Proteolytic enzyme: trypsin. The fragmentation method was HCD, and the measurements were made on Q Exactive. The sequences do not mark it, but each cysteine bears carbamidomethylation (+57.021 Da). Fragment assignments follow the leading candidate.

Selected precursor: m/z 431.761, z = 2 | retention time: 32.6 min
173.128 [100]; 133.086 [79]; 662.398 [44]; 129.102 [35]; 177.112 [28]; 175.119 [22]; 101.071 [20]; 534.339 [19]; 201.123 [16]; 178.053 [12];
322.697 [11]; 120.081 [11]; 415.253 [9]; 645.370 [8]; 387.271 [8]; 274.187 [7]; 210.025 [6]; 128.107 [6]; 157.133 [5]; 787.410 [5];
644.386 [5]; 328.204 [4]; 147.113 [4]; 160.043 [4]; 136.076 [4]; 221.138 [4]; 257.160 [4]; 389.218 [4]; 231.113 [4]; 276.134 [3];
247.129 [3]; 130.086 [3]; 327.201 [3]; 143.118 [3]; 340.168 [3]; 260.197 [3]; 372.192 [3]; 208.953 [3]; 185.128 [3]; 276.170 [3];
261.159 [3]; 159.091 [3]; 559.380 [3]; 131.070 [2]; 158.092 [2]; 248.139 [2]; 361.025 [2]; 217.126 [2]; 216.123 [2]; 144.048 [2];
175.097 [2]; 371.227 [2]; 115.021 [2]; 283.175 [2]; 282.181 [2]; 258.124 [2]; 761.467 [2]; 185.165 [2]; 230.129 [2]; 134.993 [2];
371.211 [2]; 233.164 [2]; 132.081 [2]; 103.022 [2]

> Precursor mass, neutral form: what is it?
First m/z − 1.00728, then × 2: 861.507 Da.

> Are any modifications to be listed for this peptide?
None to report.

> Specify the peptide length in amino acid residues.
It has 7 residues.

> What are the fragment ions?
101.071: immonium Q | 120.081: immonium F | 158.092: y(1)-NH3 | 173.128: a(2) | 175.119: y(1) | 201.123: b(2) | 233.164: int FL-CO | 248.139: int QF-CO | 257.160: y(2)-NH3 | 261.159: int FL | 274.187: y(2) | 276.134: int QF | 387.271: y(3) | 389.218: int QFL | 534.339: y(4) | 645.370: y(5)-NH3 | 662.398: y(5) | 761.467: y(6)

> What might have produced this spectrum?
* TVQFLVR, probability 0.99

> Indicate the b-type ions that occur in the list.
b2.

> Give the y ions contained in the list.
y1, y2, y3, y4, y5 and y6.

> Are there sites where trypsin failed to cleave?
There are none.

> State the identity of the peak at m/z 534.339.
It is y(4) at m/z 534.339: the last 4 residues (FLVR), charge 1+.